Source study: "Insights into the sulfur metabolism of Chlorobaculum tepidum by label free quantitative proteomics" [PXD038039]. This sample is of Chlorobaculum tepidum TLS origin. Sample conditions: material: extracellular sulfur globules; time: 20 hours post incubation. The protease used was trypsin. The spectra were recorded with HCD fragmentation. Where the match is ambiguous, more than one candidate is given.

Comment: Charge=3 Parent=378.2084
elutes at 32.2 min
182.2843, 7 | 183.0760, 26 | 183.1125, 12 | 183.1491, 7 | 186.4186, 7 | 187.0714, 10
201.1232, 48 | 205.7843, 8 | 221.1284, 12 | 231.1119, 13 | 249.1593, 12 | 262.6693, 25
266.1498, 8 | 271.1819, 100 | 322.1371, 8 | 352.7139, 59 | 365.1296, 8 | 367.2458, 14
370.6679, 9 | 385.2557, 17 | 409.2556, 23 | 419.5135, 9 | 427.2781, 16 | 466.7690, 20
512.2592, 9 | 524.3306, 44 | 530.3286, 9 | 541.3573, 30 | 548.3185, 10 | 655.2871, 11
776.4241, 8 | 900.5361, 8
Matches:
#1 EADLYPIRR (very strong, 99%)
Modified residues: none; Share of listed intensity explained: 60%; Bond coverage: 4 of 8; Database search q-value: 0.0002; Protein: ABC transporter, ATP-binding protein (CT0326, Q8KFK0)
Interpreted peaks: 183.0760 is b2-H2O | 187.0714 is int(AD) | 262.6693 is y4-NH3++ | 271.1819 is y4++ | 352.7139 is y5++ | 367.2458 is int(PIR) | 409.2556 is y6++ | 427.2781 is y3-NH3 | 466.7690 is y7++ | 524.3306 is y4-NH3 | 541.3573 is y4